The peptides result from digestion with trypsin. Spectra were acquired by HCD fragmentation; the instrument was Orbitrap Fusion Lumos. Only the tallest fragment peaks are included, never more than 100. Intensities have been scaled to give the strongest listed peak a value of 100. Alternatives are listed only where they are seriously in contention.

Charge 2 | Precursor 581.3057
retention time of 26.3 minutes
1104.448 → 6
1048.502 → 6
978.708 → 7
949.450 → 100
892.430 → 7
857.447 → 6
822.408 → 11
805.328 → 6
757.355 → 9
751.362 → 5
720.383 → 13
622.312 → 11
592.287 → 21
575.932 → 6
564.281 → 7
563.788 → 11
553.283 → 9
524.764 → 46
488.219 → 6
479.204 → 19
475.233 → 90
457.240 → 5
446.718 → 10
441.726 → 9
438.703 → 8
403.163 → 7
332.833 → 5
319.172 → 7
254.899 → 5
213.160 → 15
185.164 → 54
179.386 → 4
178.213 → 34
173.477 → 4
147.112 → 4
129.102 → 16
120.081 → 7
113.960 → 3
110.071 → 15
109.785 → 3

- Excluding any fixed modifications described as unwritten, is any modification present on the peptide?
  Yes. To report: carbamidomethylation on C8.

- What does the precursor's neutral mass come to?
  Take the m/z, subtract 1.00728, multiply what remains by 2, and you get 1160.597 Da.

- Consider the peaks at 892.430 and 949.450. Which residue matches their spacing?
  A difference of 57.020 is observed; it matches glycine (G), residue mass 57.021.

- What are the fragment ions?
  319.172 -> y3 +SGR, 479.204 -> y4 +C[Carbamidomethyl], 592.287 -> y5 +L, 720.383 -> y6 +K, 892.430 -> y8 +GD, 446.718 -> y8++, 949.450 -> y9 +G, 475.233 -> y9++, 524.764 -> y10++ +V, 213.160 -> b2 +LV, 185.164 -> a2

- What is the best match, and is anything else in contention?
  LVGGDKLC[Carbamidomethyl]SGR (secure, 99%)